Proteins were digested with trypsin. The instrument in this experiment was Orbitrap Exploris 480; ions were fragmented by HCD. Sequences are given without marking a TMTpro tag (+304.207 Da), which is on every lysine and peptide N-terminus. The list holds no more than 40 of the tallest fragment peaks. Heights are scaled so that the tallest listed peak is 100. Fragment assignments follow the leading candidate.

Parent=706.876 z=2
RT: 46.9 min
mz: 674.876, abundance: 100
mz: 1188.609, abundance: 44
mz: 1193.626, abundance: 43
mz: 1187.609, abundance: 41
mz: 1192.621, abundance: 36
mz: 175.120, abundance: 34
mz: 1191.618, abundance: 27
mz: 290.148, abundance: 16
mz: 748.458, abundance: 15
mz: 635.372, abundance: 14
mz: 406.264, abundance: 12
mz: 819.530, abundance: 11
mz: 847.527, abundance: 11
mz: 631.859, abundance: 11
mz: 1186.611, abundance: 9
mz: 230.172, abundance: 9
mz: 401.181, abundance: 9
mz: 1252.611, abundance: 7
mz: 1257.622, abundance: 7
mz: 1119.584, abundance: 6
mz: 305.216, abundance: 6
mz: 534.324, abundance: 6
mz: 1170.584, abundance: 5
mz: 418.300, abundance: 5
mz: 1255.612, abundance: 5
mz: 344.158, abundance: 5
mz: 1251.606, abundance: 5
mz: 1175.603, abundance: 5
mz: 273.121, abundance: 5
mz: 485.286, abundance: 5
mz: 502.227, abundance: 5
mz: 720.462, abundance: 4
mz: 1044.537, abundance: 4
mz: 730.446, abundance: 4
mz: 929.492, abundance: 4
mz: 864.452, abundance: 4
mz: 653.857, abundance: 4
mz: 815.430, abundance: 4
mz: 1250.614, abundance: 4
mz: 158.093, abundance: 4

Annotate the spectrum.
674.876: prec-64^2+
175.120: y1
290.148: y2
748.458: b4
635.372: b3
406.264: b1
819.530: a5
847.527: b5
401.181: y3-18
305.216: tag ion
534.324: b2
273.121: y2-17
502.227: y4-64
720.462: a4
730.446: b4-18
815.430: y7-64
158.093: y1-17

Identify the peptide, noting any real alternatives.
TQTLVM(+15.99)EDR (0.99)

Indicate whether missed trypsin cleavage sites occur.
Zero.